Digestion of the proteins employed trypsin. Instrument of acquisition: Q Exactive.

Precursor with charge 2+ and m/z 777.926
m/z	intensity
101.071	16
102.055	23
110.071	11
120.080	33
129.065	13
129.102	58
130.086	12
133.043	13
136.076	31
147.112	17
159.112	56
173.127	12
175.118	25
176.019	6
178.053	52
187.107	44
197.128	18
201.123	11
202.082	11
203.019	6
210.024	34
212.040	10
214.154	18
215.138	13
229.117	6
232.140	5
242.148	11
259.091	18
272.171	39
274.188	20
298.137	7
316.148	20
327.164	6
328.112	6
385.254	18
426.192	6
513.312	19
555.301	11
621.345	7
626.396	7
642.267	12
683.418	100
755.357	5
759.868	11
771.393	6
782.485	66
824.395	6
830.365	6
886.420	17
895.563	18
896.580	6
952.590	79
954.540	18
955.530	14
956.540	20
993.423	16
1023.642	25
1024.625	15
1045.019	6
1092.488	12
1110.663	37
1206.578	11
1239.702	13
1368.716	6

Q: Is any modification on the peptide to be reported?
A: Modifications to report: none.

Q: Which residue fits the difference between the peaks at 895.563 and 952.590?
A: The gap amounts to 57.027; the matching residue is glycine (G) at residue mass 57.021.

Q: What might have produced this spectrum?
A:
1) SVEESAGLVGLQLPR | 0.99

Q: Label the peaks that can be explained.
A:
mz,ion
683.418,y6+
952.590,y9+
782.485,y7+
159.112,a2+
187.107,b2+
272.171,y2+
1110.663,y11+
175.118,y1+
102.055,immonium E
316.148,b3+
513.312,y4+
259.091,int(EE)
214.154,int(LQ-CO)
895.563,y8+
385.254,y3+
101.071,immonium Q
129.065,int(AG)
1239.702,y12+
642.267,b7-H2O+
242.148,int(LQ)
201.123,int(VE-CO)
626.396,y5+
298.137,b3-H2O+
229.117,int(VE)
755.357,b8-H2O+

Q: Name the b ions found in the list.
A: b2 and b3.

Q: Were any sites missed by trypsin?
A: No missed cleavages.

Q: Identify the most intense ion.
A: The identity of the m/z 683.418 peak is y6+: the last 6 residues (GLQLPR), charge 1+.

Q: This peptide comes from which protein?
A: Protein FMC1 homolog (Fmc1, Q9CR13, Mus musculus), residues 90 to 104.